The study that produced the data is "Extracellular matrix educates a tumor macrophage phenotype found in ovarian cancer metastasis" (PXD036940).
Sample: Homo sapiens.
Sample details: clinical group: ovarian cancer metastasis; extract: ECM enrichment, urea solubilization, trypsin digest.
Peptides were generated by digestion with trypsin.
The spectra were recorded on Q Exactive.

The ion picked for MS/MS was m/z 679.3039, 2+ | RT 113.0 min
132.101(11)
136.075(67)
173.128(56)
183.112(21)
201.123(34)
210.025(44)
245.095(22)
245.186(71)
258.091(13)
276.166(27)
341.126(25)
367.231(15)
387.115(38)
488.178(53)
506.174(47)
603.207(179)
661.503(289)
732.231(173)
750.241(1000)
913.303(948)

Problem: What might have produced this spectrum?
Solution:
#1 M[Oxidation]PC[Carbamidomethyl]TEDYLSLI | 0.85
#2 MP[Oxidation]C[Carbamidomethyl]TEDYLSLI | 0.15
The site of the modification is ambiguous.

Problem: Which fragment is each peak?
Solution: 132.101 -> y(1); 136.075 -> Imm-Y; 173.128 -> int LS-CO; 183.112 -> int LS-H2O; 201.123 -> int LS; 245.095 -> b(2); 245.186 -> y(2); 258.091 -> int PC[Carbamidomethyl]; 341.126 -> b(3)-CH4SO; 387.115 -> b(3)-H2O; 488.178 -> int PC[Carbamidomethyl]TE; 506.174 -> b(4); 603.207 -> int PC[Carbamidomethyl]TED; 732.231 -> b(6)-H2O; 750.241 -> b(6); 913.303 -> b(7)

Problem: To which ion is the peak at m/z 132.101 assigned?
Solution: The ion observed at m/z 132.101 is y(1). It represents the last residue (I), charge 1+.

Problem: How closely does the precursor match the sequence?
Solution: The theoretical m/z is 679.3043, which gives an error of -0.7 ppm.

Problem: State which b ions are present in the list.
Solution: b2, b4, b6 and b7.